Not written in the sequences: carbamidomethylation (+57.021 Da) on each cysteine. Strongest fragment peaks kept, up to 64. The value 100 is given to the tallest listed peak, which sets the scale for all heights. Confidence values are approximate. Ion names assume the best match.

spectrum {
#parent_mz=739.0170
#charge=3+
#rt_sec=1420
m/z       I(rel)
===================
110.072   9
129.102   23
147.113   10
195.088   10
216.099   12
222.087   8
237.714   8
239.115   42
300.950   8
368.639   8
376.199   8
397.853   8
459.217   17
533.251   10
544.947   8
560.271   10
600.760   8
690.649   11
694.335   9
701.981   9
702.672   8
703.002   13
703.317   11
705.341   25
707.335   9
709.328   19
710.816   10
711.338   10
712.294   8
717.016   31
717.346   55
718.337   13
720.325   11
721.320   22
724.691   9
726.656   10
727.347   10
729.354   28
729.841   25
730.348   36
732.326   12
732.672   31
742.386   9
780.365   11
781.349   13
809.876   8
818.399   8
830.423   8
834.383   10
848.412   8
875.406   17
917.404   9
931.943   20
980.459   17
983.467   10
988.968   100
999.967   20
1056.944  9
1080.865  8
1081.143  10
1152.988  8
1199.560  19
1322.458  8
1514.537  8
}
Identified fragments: 988.968 y17++ | 239.115 b2+ | 705.341 y18+++ | 129.102 y1-H2O+ | 931.943 y16++ | 1199.560 y10+ | 709.328 b6+ | 875.406 y15++ | 459.217 b8++ | 980.459 y17-NH3++ | 780.365 b7+ | 147.113 y1+ | 110.072 imm(H)
Peptide matches: {"THNIENAHVCSECGKAFLK": "90%"}
Modified residues: only the fixed ones
Theoretical neutral mass: 2214.0310 Da
Precursor mass error: -0.8 ppm
Share of listed intensity explained: 34%
Observed mass: 2214.029 Da
Order not fixed by the main ion series: E5-N6, C10-L18

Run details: Sample conditions: run type: standard. Note that fragmentation was by HCD. The peptides are synthetic standards.